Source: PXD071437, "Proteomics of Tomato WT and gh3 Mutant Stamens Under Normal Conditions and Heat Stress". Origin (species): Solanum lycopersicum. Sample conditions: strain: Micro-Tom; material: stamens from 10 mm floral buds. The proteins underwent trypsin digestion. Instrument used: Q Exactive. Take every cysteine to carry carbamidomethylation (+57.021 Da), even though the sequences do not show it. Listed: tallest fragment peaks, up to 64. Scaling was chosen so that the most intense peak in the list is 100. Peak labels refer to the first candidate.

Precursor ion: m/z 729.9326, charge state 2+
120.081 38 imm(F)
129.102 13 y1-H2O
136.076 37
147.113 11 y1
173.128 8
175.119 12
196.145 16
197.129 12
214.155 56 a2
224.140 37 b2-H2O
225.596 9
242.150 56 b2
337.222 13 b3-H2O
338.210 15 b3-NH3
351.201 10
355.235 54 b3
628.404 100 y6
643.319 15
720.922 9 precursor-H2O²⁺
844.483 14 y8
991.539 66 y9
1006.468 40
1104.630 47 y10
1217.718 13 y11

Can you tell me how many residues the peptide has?
It contains 13 residues.

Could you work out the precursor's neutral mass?
The neutral mass is 1457.851 Da, from (m/z − 1.00728) × 2.

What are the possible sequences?
1) QLIIFTDPALSLK (high)

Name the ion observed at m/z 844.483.
m/z 844.483 is y8: the last 8 residues (TDPALSLK), charge 1+.

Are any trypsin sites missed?
No site was missed.